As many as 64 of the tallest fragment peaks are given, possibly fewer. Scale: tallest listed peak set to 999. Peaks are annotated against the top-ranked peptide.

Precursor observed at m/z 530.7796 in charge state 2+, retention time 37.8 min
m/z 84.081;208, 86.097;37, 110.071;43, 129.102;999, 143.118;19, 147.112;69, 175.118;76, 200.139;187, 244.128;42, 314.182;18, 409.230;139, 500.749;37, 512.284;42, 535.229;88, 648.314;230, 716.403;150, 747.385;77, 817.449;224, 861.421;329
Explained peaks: 84.081 (imm K-NH3), 86.097 (imm L/I), 175.118 (y1), 200.139 (b2), 314.182 (b3), 535.229 (y4), 648.314 (y5), 747.385 (y6), 861.421 (y7)
Interpretation: AKNVIEAC(+57.02)R
Est. probability: 0.99
Lower-ranked matches: none in contention
Modified residues: carbamidomethylation on C8
Calculated mass: 1059.5495 Da
Precursor mass error: -4.6 ppm
Bond coverage: 5 of 8
Protein: Endonuclease III (nth, Q88NW2)
Position in protein: 86-94
Taxon: Pseudomonas putida
Residues the ladder does not order: A1-K2, E6-C8

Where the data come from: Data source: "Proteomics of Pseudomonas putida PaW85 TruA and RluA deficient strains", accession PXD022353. The sample under study is from Pseudomonas putida KT2440. Sample conditions: strain: PaW85 (KT2440 isogenic); material: whole cells; genotype: wild type; medium: M9 glucose + casamino acids; time: mid-log phase. The sample was digested using trypsin. Acquisition was done on LTQ Orbitrap XL.